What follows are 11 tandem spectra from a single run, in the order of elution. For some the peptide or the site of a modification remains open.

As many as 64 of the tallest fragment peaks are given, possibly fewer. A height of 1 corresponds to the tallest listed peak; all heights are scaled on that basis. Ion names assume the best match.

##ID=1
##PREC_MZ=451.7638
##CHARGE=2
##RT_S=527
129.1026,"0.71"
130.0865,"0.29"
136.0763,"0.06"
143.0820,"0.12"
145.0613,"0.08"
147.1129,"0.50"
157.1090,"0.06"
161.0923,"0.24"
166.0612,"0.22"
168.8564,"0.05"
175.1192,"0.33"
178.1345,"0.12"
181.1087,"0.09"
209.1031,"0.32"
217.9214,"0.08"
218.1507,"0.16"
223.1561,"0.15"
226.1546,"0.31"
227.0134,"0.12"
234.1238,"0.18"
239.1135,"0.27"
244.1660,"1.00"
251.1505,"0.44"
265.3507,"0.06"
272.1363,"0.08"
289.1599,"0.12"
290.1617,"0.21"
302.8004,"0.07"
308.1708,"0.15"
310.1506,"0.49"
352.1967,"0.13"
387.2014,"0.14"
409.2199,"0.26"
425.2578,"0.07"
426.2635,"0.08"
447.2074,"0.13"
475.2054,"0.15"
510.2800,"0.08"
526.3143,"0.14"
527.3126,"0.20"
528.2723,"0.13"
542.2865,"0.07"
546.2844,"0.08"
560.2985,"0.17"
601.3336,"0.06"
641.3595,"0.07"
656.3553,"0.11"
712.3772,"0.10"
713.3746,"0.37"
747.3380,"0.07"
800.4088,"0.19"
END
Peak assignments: y1-H2O+ = 129.1026, y1-NH3+ = 130.0865, y1+ = 147.1129, a2+ = 223.1561, y2-H2O+ = 226.1546, y2+ = 244.1660, b2+ = 251.1505, internal HAV = 308.1708, internal THA = 310.1506, b3+ = 352.1967, internal THAV = 409.2199, internal HTHA = 447.2074, b5-H2O+ = 542.2865, b5+ = 560.2985
Sequence: LHTHAVPK [near certain]
Backbone bonds with an ion: 5 of 7 | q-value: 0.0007 | Observed mass: 901.513 Da

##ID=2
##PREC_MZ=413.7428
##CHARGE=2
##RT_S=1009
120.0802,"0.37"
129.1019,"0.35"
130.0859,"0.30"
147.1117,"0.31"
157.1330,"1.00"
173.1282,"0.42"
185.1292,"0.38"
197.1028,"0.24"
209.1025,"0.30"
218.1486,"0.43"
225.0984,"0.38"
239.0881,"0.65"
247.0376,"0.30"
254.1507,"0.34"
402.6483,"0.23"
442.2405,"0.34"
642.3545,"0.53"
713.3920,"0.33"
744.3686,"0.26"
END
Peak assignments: y1-H2O+ = 129.1019, y1-NH3+ = 130.0859, y1+ = 147.1117, a2+ = 157.1330, b2+ = 185.1292, internal SH-CO = 197.1028, internal HA = 209.1025, y2+ = 218.1486, internal SH = 225.0984, b3-H2O+ = 254.1507, y4+ = 442.2405, y6+ = 642.3545, y7+ = 713.3920
Sequence: LASISHAK [near certain]
Backbone bonds with an ion: 5 of 7 | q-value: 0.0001 | Observed mass: 825.471 Da

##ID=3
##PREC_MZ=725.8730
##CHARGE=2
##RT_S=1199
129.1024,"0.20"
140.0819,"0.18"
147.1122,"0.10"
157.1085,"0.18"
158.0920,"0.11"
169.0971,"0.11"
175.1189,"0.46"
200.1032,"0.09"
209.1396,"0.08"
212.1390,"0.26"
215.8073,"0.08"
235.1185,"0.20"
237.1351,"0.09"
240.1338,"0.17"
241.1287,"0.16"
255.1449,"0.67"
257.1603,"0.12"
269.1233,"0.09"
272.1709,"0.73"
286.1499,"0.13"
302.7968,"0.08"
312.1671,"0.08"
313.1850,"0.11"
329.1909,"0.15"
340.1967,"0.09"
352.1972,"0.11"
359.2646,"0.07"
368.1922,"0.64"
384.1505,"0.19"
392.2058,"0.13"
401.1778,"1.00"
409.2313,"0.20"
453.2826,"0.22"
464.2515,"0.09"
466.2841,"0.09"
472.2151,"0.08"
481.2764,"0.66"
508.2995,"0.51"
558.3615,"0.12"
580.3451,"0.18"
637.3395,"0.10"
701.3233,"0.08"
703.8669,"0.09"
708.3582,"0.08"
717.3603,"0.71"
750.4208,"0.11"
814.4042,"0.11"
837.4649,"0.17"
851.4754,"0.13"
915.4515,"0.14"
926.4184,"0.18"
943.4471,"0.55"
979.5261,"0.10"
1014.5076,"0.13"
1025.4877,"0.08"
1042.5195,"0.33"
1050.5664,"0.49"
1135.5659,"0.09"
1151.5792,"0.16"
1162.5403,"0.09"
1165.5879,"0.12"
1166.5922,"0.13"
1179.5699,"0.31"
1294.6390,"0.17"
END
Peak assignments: y1-H2O+ = 157.1085, y1-NH3+ = 158.0920, y1+ = 175.1189, internal AQ = 200.1032, internal VH-CO = 209.1396, internal HP = 235.1185, internal VH = 237.1351, y2-NH3+ = 255.1449, b2-NH3+ = 269.1233, y2+ = 272.1709, b2+ = 286.1499, b3-NH3+ = 384.1505, y3-NH3+ = 392.2058, b3+ = 401.1778, y3+ = 409.2313, b4+ = 472.2151, y4+ = 508.2995, y5+ = 637.3395, b6+ = 701.3233, precursor-NH3++ = 717.3603, y6+ = 750.4208, b7+ = 814.4042, y7+ = 851.4754, a8+ = 915.4515, b8-NH3+ = 926.4184, b8+ = 943.4471, y8+ = 979.5261, b9-NH3+ = 1025.4877, b9+ = 1042.5195, y9+ = 1050.5664, a10+ = 1151.5792, b10-NH3+ = 1162.5403, y10+ = 1165.5879, y10+ isotope = 1166.5922, b10+ = 1179.5699, y11+ = 1294.6390
Sequence: REDAQTIEVHPR [near certain]
Backbone bonds with an ion: 11 of 11 | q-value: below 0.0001 | Observed mass: 1449.731 Da

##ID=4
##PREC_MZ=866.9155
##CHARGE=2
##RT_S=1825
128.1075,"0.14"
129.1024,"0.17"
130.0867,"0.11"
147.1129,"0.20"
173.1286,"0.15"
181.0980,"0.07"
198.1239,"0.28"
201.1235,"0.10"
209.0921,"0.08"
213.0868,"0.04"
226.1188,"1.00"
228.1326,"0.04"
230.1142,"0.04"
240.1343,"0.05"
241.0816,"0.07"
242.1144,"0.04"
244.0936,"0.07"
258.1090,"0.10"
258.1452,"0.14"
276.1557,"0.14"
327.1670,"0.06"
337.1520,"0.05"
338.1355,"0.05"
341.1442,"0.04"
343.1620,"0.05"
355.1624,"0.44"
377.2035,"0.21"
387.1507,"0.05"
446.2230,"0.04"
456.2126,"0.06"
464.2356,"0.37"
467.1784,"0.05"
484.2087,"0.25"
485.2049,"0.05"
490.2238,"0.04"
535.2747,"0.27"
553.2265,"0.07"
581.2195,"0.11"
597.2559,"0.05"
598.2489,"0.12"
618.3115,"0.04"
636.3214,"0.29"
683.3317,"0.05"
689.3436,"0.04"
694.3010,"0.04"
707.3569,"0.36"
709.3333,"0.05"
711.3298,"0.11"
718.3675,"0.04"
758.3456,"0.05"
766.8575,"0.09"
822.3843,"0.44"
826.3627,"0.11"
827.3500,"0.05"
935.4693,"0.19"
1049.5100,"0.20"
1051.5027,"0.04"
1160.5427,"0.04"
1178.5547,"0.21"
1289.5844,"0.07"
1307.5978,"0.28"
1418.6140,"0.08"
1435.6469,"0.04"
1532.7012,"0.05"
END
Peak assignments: y1-H2O+ = 129.1024, y1-NH3+ = 130.0867, y1+ = 147.1129, a2+ = 173.1286, internal PQ-CO = 198.1239, b2+ = 201.1235, internal PQ = 226.1188, internal NL = 228.1326, internal QE-CO = 230.1142, internal EN = 244.0936, internal QE = 258.1090, y2-H2O+ = 258.1452, y2+ = 276.1557, internal TPQ = 327.1670, internal PQE-H2O = 337.1520, internal NLD = 343.1620, internal PQE = 355.1624, y3+ = 377.2035, internal QEE = 387.1507, y4-H2O+ = 446.2230, internal TPQE = 456.2126, y4+ = 464.2356, y5+ = 535.2747, internal PQEEN = 598.2489, y6-H2O+ = 618.3115, y6+ = 636.3214, y7-H2O+ = 689.3436, y7+ = 707.3569, y13-H2O++ = 709.3333, internal PQEENL = 711.3298, y14-NH3++ = 758.3456, y14++ = 766.8575, y8+ = 822.3843, y9+ = 935.4693, y10+ = 1049.5100, y11-H2O+ = 1160.5427, y11+ = 1178.5547, y12-H2O+ = 1289.5844, y12+ = 1307.5978, y13+ = 1435.6469, y14+ = 1532.7012
Sequence: VTPQEENLDATASTEK [near certain]
Backbone bonds with an ion: 14 of 15 | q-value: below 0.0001 | Observed mass: 1731.816 Da

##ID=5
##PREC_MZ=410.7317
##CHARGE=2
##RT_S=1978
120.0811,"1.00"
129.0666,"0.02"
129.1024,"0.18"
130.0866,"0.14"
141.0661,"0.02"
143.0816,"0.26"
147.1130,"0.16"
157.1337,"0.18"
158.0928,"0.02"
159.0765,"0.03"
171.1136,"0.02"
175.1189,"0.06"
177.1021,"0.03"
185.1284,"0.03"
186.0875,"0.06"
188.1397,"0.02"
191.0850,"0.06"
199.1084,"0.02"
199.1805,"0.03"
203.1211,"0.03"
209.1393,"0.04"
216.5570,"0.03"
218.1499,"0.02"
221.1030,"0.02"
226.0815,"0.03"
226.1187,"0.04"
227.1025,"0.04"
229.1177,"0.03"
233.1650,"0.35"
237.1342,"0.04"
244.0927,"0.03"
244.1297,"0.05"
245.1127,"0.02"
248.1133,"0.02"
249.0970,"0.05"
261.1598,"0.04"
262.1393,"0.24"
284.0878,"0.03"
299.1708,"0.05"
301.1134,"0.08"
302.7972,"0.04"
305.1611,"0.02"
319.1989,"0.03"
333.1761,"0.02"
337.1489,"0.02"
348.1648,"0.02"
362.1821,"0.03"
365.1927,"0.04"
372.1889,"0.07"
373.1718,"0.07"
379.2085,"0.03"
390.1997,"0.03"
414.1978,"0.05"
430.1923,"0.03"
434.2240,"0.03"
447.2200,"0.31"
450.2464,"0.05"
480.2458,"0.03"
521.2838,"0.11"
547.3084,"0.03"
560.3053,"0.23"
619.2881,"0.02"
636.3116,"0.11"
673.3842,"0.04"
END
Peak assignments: Imm-F = 120.0811, y1-H2O+ = 129.1024, y1-NH3+ = 130.0866, y1+ = 147.1130, internal GQ-CO = 158.0928, internal IG = 171.1136, internal GQ = 186.0875, a2+ = 233.1650, internal QD = 244.0927, y2-H2O+ = 244.1297, y2-NH3+ = 245.1127, b2+ = 261.1598, y2+ = 262.1393, internal IGQ = 299.1708, internal GQD = 301.1134, y3-H2O+ = 372.1889, y3-NH3+ = 373.1718, y3+ = 390.1997, internal IGQD = 414.1978, y4-NH3+ = 430.1923, y4+ = 447.2200, y5+ = 560.3053, y6+ = 673.3842
Sequence: FIIGQDK [near certain]
Backbone bonds with an ion: 6 of 6 | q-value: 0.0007 | Observed mass: 819.449 Da

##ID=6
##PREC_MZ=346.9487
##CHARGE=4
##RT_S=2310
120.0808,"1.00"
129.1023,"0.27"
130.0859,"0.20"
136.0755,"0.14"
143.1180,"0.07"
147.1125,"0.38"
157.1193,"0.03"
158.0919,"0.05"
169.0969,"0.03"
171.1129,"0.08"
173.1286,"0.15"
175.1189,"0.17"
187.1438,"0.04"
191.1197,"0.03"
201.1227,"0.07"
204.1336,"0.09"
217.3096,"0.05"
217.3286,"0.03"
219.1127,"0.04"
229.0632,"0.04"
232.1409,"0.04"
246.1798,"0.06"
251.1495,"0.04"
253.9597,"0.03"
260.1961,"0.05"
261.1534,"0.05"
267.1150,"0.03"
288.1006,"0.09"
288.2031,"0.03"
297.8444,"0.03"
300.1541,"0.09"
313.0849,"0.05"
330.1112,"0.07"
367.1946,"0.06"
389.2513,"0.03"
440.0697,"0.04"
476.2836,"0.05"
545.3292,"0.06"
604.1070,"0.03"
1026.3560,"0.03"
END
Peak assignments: none made
Sequence: none found
Observed mass: 1383.766 Da

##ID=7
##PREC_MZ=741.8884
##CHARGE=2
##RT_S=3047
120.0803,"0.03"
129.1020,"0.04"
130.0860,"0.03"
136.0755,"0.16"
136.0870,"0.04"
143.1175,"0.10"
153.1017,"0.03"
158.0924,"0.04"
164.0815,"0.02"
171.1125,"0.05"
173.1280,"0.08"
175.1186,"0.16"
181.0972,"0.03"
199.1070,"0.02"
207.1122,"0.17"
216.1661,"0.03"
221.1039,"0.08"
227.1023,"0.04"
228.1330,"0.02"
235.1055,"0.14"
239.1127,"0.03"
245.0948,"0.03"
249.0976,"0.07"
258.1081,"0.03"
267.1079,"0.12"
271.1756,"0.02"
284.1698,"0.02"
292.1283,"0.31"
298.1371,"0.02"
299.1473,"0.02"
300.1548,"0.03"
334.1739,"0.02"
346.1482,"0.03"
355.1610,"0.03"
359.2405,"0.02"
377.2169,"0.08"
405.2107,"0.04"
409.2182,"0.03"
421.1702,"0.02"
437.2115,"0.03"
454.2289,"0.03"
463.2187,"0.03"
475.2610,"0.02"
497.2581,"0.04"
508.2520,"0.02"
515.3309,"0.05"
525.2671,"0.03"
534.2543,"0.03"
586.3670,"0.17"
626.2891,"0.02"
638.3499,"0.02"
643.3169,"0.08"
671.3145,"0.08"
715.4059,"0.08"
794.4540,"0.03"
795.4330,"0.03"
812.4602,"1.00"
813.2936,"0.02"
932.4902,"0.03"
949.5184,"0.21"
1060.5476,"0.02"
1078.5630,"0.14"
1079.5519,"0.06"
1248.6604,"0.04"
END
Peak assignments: Imm-Y = 136.0755, internal GI-CO = 143.1175, y1-NH3+ = 158.0924, internal GI = 171.1125, y1+ = 175.1186, internal PE-CO = 199.1070, a2+ = 207.1122, internal PE = 227.1023, internal AGV = 228.1330, b2+ = 235.1055, internal EH-CO = 239.1127, internal EH-H2O = 249.0976, internal EAG = 258.1081, internal EH = 267.1079, y2-NH3+ = 271.1756, b3+ = 292.1283, internal PEA = 298.1371, internal GIE = 300.1548, internal YGI = 334.1739, internal PEAG = 355.1610, y3+ = 359.2405, a4+ = 377.2169, b4+ = 405.2107, internal GIEH = 437.2115, internal PEAGV = 454.2289, internal YGIE = 463.2187, y9++ = 475.2610, y5+ = 515.3309, internal PEAGVA = 525.2671, b5+ = 534.2543, y6+ = 586.3670, a6+ = 643.3169, b6+ = 671.3145, y7+ = 715.4059, y8-H2O+ = 794.4540, y8-NH3+ = 795.4330, y8+ = 812.4602, y9-NH3+ = 932.4902, y9+ = 949.5184, y10-H2O+ = 1060.5476, y10+ = 1078.5630, y12+ = 1248.6604
Sequence: AYGIEHPEAGVALR [near certain]
Backbone bonds with an ion: 10 of 13 | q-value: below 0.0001 | Observed mass: 1481.762 Da

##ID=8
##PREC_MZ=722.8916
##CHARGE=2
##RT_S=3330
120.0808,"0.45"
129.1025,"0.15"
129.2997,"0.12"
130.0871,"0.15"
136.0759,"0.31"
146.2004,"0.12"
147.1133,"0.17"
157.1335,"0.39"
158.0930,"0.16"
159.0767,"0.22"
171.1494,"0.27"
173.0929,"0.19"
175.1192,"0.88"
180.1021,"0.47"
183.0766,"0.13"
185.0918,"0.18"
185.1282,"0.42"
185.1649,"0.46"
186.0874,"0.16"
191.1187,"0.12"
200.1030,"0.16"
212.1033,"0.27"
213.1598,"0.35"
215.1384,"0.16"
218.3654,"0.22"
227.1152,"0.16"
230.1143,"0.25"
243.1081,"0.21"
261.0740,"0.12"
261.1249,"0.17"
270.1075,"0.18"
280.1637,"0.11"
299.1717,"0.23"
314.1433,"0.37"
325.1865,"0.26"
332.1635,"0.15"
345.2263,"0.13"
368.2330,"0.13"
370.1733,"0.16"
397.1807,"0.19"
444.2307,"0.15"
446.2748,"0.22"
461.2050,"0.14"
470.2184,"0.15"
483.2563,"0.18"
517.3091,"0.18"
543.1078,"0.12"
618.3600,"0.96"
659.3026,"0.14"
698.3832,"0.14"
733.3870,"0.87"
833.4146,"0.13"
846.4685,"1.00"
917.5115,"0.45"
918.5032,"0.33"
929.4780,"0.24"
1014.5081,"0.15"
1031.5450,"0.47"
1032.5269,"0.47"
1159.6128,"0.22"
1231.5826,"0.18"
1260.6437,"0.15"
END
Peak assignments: a2+ = 157.1335, y1-NH3+ = 158.0930, internal TG = 159.0767, internal AT = 173.0929, y1+ = 175.1192, b2+ = 185.1282, internal AN = 186.0874, internal ATG-H2O = 212.1033, internal ATG = 230.1143, internal GAN = 243.1081, internal NAL = 299.1717, b4-H2O+ = 325.1865, y3+ = 345.2263, y4+ = 446.2748, y5+ = 517.3091, y6+ = 618.3600, y7+ = 733.3870, y8+ = 846.4685, y9+ = 917.5115, y10-NH3+ = 1014.5081, y10+ = 1031.5450, y12+ = 1159.6128, y13+ = 1260.6437
Sequence: LATGANALDTATAVR [near certain]
Backbone bonds with an ion: 11 of 14 | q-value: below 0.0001 | Observed mass: 1443.769 Da

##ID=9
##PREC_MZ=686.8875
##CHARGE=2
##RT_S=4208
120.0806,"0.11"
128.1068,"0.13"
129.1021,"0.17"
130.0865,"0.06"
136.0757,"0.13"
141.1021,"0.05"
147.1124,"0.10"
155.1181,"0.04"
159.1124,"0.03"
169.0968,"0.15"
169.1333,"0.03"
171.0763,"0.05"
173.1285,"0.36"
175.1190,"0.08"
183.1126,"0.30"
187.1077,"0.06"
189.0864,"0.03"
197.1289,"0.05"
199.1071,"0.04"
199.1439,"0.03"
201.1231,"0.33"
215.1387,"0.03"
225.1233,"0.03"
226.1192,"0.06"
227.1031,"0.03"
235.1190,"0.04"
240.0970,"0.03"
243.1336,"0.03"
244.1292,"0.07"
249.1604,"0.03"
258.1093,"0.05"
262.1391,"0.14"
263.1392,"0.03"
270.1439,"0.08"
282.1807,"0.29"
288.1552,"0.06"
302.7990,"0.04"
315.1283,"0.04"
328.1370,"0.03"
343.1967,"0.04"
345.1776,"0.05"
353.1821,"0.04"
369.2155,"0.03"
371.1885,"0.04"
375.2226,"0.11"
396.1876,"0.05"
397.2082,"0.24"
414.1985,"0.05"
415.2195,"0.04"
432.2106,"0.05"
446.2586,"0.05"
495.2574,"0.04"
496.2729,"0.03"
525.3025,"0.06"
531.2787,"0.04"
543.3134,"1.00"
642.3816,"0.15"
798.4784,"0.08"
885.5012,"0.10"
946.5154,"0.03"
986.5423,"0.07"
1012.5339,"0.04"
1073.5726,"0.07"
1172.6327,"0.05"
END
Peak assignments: y1-H2O+ = 129.1021, y1-NH3+ = 130.0865, internal PA-CO = 141.1021, y1+ = 147.1124, internal VS-CO = 159.1124, internal PA = 169.0968, internal VP-CO = 169.1333, internal ST-H2O = 171.0763, a2+ = 173.1285, b2-H2O+ = 183.1126, internal VS = 187.1077, internal ST = 189.0864, internal VP = 197.1289, internal VV = 199.1439, b2+ = 201.1231, y2-H2O+ = 244.1292, y2+ = 262.1391, internal TVS-H2O = 270.1439, b3-H2O+ = 282.1807, internal TVS = 288.1552, internal SGVV = 343.1967, internal TSGV = 345.1776, b4-H2O+ = 369.2155, y3+ = 375.2226, internal PALD = 397.2082, y4+ = 446.2586, y5-H2O+ = 525.3025, y5+ = 543.3134, y6+ = 642.3816, y8+ = 798.4784, y9+ = 885.5012, y10+ = 986.5423, y11+ = 1073.5726, y12+ = 1172.6327
Sequence: VTVSTSGVVPALDK [near certain]
Backbone bonds with an ion: 11 of 13 | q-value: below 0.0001 | Observed mass: 1371.760 Da

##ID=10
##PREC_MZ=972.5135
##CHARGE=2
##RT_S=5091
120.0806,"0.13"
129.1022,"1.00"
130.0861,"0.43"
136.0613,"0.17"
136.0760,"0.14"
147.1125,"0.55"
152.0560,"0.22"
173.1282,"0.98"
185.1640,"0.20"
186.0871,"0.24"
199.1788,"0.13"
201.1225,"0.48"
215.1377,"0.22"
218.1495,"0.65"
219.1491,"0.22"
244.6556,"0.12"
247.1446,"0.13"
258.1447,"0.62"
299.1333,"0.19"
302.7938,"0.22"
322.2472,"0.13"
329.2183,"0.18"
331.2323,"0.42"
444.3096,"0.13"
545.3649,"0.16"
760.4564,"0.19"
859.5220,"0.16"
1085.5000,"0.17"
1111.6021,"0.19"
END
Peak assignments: y1-H2O+ = 129.1022, y1-NH3+ = 130.0861, Imm-Y = 136.0760, y1+ = 147.1125, a2+ = 173.1282, internal GQ = 186.0871, b2+ = 201.1225, internal TL = 215.1377, y2+ = 218.1495, b3+ = 258.1447, y3+ = 331.2323, y5+ = 545.3649, y7+ = 760.4564, y8+ = 859.5220, b10+ = 1085.5000, y10+ = 1111.6021
Sequence: SIGVGQYQHDVSQTLLAK [near certain]
Backbone bonds with an ion: 9 of 17 | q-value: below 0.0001 | Observed mass: 1943.012 Da

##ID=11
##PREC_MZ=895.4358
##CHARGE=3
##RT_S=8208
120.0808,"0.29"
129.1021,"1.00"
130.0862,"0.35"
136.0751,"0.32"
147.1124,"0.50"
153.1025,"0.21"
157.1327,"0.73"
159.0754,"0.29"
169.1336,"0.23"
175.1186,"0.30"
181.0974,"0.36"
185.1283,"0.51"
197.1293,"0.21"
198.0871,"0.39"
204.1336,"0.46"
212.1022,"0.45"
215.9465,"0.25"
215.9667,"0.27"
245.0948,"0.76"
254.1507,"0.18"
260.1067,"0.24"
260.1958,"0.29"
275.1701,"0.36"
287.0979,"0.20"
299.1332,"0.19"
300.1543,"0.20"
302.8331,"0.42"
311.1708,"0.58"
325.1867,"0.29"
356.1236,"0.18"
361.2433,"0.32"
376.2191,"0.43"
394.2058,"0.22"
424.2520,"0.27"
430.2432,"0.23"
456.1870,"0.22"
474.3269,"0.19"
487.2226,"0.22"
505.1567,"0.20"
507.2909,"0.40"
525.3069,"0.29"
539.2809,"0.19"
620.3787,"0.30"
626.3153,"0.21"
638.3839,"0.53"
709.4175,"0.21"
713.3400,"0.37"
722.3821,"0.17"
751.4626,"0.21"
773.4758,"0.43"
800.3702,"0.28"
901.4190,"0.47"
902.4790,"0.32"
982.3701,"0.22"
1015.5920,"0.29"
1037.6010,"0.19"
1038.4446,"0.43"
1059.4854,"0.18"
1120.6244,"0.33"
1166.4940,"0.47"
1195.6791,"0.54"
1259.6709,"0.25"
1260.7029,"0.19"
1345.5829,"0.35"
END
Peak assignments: y1-H2O+ = 129.1021, y1-NH3+ = 130.0862, y1+ = 147.1124, a2+ = 157.1327, b2+ = 185.1283, b3-H2O+ = 254.1507, y2+ = 260.1958, internal IEG = 300.1543, b4-H2O+ = 325.1867, y3+ = 361.2433, y4+ = 474.3269, internal PM(ox)IE = 487.2226, y7+ = 773.4758, y9+ = 1015.5920, b10+ = 1038.4446, b11+ = 1166.4940
Sequence: ALSAADHENEQMQPM(ox)IEGLELTLK [likely] / ALSAADHENEQM(ox)QPMIEGLELTLK [long shot]
Observed mass: 2683.286 Da

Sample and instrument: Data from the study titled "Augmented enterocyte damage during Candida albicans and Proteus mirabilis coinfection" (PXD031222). The study covers Candida albicans and Proteus mirabilis HI4320. Recorded for this sample: strain: HI4320; medium: KBM cell culture medium; treatment: none (unconditioned medium); time: 5 h. The sample was digested using trypsin. Spectrometer: Q Exactive HF.